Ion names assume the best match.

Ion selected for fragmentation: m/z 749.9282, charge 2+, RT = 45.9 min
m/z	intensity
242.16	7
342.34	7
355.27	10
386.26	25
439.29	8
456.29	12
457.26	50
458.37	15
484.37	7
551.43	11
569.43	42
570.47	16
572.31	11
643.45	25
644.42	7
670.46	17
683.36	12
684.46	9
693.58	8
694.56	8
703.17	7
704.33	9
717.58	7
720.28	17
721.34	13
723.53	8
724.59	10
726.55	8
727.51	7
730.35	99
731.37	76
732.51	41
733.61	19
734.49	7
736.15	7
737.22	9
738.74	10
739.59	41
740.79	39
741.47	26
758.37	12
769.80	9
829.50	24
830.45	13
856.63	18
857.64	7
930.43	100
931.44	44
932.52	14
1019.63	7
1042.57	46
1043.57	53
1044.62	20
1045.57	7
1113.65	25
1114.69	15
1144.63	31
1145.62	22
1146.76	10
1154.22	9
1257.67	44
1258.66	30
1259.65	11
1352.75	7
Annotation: 386.26 is y4; 457.26 is y5; 572.31 is y6; 643.45 is y7; 758.37 is y8; 829.50 is y9; 930.43 is y10; 1043.57 is y11; 1144.63 is y12; 1257.67 is y13; 693.58 is y14²⁺; 242.16 is b2; 355.27 is b3; 456.29 is b4; 569.43 is b5; 670.46 is b6; 856.63 is b8; 1042.57 is b10; 1113.65 is b11; 1352.75 is b14; 551.43 is b5-H2O; 723.53 is b7-H2O; 439.29 is b4-NH3 or y5-H2O; 458.37 is y5 13C; 570.47 is b5 13C; 644.42 is y7 13C; 830.45 is y9 13C; 857.64 is b8 13C; 931.44 is y10 13C; 1044.62 is y11 13C; 1114.69 is b11 13C; 1145.62 is y12 13C; 1258.66 is y13 13C
Possible identities: {"LKLTITADADAPAAK": "very high, 99%"}
Molecular formula: C66H115N17O22 | Share of listed intensity explained: 58% | Bonds covered: 12 of 14 | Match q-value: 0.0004 | Order taken from the database: P12-A14

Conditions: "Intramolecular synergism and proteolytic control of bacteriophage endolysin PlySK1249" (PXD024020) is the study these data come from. Organisms in this study: Streptococcus agalactiae FSL S3-026 and Streptococcus dysgalactiae subsp. equisimilis SK1249. The proteins had been digested by trypsin. MS2 resolution: low (0.5 m/z tolerance).